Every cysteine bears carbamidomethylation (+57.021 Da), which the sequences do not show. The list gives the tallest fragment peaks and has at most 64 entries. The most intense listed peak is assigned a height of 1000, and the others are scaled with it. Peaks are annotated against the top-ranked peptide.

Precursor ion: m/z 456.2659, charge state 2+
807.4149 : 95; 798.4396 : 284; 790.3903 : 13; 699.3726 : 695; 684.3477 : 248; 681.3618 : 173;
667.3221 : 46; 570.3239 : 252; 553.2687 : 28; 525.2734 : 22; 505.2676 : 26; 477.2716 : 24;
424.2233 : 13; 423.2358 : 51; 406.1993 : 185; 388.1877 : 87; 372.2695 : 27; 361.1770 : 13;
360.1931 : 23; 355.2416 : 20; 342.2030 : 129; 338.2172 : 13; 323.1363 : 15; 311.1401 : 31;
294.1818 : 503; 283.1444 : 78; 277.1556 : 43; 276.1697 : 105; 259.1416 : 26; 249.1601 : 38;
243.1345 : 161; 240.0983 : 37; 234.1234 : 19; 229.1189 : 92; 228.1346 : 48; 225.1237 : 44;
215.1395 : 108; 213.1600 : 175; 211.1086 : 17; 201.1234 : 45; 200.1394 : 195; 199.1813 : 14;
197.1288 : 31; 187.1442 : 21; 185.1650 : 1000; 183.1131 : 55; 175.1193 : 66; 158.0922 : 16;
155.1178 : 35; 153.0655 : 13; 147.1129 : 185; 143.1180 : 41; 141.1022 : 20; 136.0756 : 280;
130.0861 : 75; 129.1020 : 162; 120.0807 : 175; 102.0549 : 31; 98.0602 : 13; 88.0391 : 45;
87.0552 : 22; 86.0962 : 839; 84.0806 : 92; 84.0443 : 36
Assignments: 147.1129: y1, 294.1818: y2, 570.3239: y4, 699.3726: y5, 798.4396: y6, 213.1600: b2, 342.2030: b3, 129.1020: y1-H2O, 130.0861: y1-NH3, 276.1697: y2-H2O, 277.1556: y2-NH3, 681.3618: y5-H2O, 185.1650: a2, 201.1234: internal VE-CO, 211.1086: internal VE-H2O, 215.1395: internal EL-CO, 225.1237: internal EL-H2O, 229.1189: internal VE, 243.1345: internal EL, 283.1444: internal YF-CO, 311.1401: internal YF, 388.1877: internal ELY-H2O, 406.1993: internal ELY, 424.2233: internal LYF, 505.2676: internal VELY, 553.2687: internal ELYF, 84.0443: imm. E-H2O, 84.0806: imm. K-NH3, 86.0962: imm. L/I, 102.0549: imm. E, 120.0807: imm. F, 136.0756: imm. Y
Best candidate: LVELYFK [0.99]
PTMs: none
Calculated mass: 910.5164 Da
Mass error: +0.9 ppm
Share of listed intensity explained: 82%

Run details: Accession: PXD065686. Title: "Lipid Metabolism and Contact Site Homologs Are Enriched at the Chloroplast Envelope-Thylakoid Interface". Sample organism: Lathyrus oleraceus. Pea chloroplasts were lysed, and membranes were separated on discontinuous then continuous sucrose gradients. Fractions were TCA-precipitated, gel-loaded and digested in-gel with trypsin. Peptides were run by nano-LC-MS/MS on a CSH C18 column with an Orbitrap Eclipse and searched with Mascot. Experimental condition: material: chloroplast membrane fraction; extract: sucrose gradient membrane fraction, in-gel tryptic digest. The proteins had been digested by trypsin. Run on Orbitrap Eclipse.